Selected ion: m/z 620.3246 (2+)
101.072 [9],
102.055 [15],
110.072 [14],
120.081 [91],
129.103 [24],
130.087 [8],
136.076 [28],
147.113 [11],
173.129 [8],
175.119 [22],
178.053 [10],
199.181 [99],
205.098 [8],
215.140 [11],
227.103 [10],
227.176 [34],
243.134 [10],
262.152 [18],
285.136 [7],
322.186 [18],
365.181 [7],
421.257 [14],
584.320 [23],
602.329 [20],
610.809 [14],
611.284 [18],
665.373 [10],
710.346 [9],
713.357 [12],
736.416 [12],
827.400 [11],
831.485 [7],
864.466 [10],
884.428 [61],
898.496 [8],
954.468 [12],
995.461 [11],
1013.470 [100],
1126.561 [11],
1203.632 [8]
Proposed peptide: LLEGNEYVFR
Probability correct: 0.99
PTMs: none
Theoretical neutral mass: 1238.6295 Da
Mass error: +4.1 ppm
Explained intensity: 69%
Bonds covered: 9 of 9
Protein: Titin (TTN, Q8WZ42)
Taxon: Homo sapiens
Neutral mass: 1238.635 Da
Order not fixed by the main ion series: none
Explained peaks: Imm-E 102.055 | Imm-F 120.081 | Imm-Y 136.076 | y1 175.119 | a2 199.181 | int(LE-CO) 215.140 | b2 227.176 | int(LE) 243.134 | y2 322.186 | y3 421.257 | y4 584.320 | y5 713.357 | y6 827.400 | y7 884.428 | y8-H2O 995.461 | y8 1013.470 | y9 1126.561

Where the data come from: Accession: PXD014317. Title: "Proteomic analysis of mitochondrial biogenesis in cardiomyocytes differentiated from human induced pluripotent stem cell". Organisms in this study: Homo sapiens and Mus musculus. Digestion protease: trypsin. Mass spectrometer: Q Exactive.